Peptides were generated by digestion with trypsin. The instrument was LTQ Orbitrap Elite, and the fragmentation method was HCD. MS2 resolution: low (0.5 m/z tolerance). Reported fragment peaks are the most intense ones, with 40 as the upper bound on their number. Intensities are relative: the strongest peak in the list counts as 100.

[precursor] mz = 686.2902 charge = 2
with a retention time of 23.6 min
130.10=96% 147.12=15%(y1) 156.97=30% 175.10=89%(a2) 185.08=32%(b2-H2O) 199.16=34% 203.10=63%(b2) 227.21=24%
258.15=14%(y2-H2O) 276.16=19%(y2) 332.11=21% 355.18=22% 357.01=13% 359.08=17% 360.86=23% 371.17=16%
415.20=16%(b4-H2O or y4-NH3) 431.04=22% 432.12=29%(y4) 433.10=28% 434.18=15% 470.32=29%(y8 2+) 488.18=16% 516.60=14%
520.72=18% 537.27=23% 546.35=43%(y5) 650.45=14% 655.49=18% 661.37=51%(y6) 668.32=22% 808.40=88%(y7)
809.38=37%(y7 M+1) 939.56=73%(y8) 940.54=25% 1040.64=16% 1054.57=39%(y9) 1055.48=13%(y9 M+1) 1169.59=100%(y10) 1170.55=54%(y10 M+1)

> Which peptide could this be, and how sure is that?
TTDDMFDNGVEK
Chance of being right: 0.99
Next best: none found